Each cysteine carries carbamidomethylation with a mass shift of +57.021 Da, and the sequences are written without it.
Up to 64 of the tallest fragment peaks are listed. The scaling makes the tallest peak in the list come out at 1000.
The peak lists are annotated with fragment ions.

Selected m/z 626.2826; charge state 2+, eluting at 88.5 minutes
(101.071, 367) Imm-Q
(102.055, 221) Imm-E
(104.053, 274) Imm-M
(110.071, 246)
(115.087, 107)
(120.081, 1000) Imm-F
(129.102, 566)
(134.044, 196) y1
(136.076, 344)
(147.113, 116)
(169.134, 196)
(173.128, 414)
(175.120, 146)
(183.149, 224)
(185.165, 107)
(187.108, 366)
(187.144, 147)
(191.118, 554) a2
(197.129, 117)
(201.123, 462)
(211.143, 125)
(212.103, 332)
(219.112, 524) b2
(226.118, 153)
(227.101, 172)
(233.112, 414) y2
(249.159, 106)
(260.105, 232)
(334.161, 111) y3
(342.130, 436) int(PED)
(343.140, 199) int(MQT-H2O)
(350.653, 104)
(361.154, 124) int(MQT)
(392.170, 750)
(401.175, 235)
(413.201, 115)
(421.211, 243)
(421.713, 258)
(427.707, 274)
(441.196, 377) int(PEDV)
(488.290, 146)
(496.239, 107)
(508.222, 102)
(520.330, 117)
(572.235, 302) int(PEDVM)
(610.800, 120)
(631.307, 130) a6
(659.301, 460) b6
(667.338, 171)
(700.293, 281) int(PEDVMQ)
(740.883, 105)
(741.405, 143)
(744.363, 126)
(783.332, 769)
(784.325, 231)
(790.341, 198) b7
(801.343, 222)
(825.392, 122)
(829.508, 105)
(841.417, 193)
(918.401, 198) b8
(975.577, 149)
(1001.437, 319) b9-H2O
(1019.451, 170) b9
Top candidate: FAPEDVMQTVD, 99%
Calculated monoisotopic mass: 1250.5489 Da | Mass error: +1.4 ppm | Intensity explained: 42% | Bond coverage: 6 of 10 | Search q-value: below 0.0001 | Neutral mass: 1250.551 Da | Order not fixed by the main ion series: F1-A2, P3-V6

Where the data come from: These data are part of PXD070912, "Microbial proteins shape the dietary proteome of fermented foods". Conditions of this sample: material: tempeh; extract: SDS lysate, S-Trap tryptic peptides. Digestion: trypsin. The instrument was Orbitrap Exploris 480, and the fragmentation method was HCD.